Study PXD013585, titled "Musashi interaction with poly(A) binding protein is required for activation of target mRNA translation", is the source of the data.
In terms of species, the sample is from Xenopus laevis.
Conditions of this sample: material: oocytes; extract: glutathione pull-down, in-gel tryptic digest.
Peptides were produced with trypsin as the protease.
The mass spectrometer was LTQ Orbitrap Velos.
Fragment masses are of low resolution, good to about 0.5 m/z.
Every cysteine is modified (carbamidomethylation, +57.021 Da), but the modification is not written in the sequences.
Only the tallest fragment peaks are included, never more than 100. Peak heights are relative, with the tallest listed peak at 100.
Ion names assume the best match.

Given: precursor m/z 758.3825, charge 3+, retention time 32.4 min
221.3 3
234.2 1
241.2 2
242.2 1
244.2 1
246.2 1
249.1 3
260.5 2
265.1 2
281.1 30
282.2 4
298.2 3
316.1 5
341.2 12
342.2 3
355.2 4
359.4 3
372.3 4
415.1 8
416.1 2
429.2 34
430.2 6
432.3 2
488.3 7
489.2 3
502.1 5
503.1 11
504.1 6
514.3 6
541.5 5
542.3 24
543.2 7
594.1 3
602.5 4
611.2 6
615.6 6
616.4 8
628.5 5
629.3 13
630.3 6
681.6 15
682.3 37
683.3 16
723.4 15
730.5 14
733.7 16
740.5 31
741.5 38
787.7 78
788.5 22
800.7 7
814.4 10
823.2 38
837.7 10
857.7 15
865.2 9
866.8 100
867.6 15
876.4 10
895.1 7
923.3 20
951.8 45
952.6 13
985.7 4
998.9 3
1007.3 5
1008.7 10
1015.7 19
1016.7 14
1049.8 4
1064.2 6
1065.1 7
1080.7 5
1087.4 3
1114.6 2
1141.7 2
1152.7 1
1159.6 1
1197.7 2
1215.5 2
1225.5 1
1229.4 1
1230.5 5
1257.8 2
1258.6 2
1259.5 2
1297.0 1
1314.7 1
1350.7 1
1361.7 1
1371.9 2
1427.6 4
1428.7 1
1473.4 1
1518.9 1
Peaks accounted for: 359.4 y3+ +VLK | 488.3 y4+ +E | 616.4 y5+ +Q | 800.7 y7+ +AL | 1015.7 y9+ +NT | 1114.6 y10+ +V | 615.6 y11++ +D | 730.5 y13++ +VM | 787.7 y15++ +GG | 823.2 y16++ +A | 866.8 y17++ +S | 923.3 y18++ +I | 951.8 y19++ +G | 1080.7 y21++ +EE | 372.3 b3+ +[+42.0106]-AEE | 429.2 b4+ +G | 542.3 b5+ +I | 629.3 b6+ +S | 814.4 b9+ +AGG | 1159.6 b12+ +VMD | 1064.2 b21++ | 341.2 y3-H2O+ | 857.7 y17-H2O++ | 611.2 b6-H2O+ | 682.3 b7-H2O+ | 430.2 b4+ isotope | 489.2 y4+ isotope | 543.2 b5+ isotope | 630.3 b6+ isotope | 683.3 b7-H2O+ isotope | 1016.7 y9+ isotope
First choice: [+42.0106]-AEEGISAGGVMDVNTALQEVLK, 99%
PTMs: acetylation on the N-terminus; Calculated monoisotopic mass: 2272.1257 Da; Matched intensity: 59%